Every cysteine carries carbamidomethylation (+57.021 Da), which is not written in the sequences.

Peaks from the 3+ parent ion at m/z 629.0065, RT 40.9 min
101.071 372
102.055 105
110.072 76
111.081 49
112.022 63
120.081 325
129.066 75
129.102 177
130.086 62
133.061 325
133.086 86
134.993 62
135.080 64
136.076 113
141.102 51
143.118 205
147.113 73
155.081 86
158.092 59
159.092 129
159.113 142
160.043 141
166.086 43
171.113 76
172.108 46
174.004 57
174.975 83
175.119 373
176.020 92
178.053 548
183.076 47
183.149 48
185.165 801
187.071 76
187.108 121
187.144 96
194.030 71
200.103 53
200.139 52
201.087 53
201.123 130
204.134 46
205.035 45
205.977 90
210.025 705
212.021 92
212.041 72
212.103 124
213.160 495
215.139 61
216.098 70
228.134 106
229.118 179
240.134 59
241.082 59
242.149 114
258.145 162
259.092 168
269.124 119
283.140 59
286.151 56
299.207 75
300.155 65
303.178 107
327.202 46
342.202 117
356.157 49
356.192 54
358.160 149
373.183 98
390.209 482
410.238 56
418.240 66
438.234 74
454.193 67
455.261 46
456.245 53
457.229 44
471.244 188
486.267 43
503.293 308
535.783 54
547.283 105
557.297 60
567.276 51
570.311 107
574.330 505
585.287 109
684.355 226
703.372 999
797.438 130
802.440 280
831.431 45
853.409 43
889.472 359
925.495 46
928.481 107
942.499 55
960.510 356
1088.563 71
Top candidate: LVEEVGGIQASVEALSQR (99%)
Modified residues: none
Chemical formula: C80H137N23O29
Theoretical neutral mass: 1883.9953 Da
Share of listed intensity explained: 62%
Bond coverage: 15 of 17
Measured neutral mass: 1883.998 Da
Residues whose order the peaks leave open: L1-V2
Ions assigned: 101.071: imm Q, 102.055: imm E, 143.118: GI-CO internal, 158.092: y1-NH3, 159.113: SV-CO internal, 171.113: GI internal, 172.108: QA-CO internal, 175.119: y1, 183.076: EA-H2O internal, 185.165: a2, 187.108: SV internal, 200.103: QA internal, 201.087: EA internal, 201.123: LS internal, 213.160: b2, 216.098: SQ internal, 228.134: GGI internal, 229.118: VE internal, 240.134: ASV-H2O internal, 241.082: EE-H2O internal, 242.149: IQ internal, 258.145: ASV internal, 259.092: EE internal, 286.151: y2-NH3, 300.155: VEA internal, 303.178: y2, 327.202: VGGI internal, 342.202: b3, 356.192: GGIQ internal, 358.160: VEE internal, 373.183: y3-NH3, 390.209: y3, 457.229: VEEV internal, 471.244: b4, 486.267: y4-NH3, 503.293: y4, 535.783: y10-H2O++, 570.311: b5, 574.330: y5, 684.355: b7, 703.372: y6, 797.438: b8, 802.440: y7, 889.472: y8, 925.495: b9, 942.499: y9-H2O, 960.510: y9, 1088.563: y10

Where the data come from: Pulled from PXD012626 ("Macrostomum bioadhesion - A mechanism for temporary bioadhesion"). Derived from Macrostomum lignano. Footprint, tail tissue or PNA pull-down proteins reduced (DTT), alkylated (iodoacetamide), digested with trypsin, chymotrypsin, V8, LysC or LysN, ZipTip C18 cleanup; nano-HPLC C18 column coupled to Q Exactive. Sample details: strain: DV1; material: adhesive footprints. Peptides were generated by digestion with trypsin. The instrument in this experiment was Q Exactive; ions were fragmented by HCD.